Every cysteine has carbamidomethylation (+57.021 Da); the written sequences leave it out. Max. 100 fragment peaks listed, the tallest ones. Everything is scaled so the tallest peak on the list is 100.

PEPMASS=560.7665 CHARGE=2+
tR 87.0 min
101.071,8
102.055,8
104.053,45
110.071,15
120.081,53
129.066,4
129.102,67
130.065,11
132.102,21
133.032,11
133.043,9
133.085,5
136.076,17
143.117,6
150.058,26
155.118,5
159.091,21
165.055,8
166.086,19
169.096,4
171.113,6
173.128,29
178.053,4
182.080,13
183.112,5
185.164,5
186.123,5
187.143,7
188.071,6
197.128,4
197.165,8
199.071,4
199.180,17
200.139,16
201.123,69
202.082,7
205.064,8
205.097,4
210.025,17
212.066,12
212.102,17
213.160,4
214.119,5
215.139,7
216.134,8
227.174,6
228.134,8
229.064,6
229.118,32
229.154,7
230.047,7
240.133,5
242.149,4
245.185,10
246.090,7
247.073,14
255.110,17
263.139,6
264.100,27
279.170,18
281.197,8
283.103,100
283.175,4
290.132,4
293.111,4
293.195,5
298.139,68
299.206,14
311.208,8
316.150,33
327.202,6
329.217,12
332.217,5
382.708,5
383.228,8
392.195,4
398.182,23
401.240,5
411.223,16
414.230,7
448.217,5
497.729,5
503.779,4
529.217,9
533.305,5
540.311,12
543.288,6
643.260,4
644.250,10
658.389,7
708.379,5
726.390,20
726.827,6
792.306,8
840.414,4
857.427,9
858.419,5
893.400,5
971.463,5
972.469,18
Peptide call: KSLPNWMNM, high, 99%
Modifications: none | Chemical formula: C49H77N13O13S2 | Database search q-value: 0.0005 | Species: Homo sapiens | Observed mass: 1119.518 Da | Specificity: one end was not made by the enzyme | Residues whose order the peaks leave open: K1-S2, P4-N5
Peak labels: 104.053 M immonium, 264.100 y2, 150.058 y1, 159.091 W immonium, 726.390 b6, 247.073 y2-NH3, 329.217 b3, 540.311 b5, 857.427 b7, 792.306 y6, 311.208 b3-H2O, 216.134 b2, 246.090 y2-H2O, 708.379 b6-H2O, 971.463 b8, 840.414 b7-NH3

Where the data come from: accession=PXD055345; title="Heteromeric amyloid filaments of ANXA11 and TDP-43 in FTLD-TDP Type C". Organism(s): Homo sapiens. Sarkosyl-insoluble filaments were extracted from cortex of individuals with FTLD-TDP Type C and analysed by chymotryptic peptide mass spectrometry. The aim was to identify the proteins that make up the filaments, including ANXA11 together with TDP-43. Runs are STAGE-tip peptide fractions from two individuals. Sample conditions: material: prefrontal cortex, sarkosyl-insoluble filament extract; clinical group: FTLD-TDP type C; extract: sarkosyl-insoluble, chymotrypsin digest; fraction: 1. Enzyme used for proteolysis: chymotrypsin. MS2 spectra: HCD, acquired on Q Exactive Plus.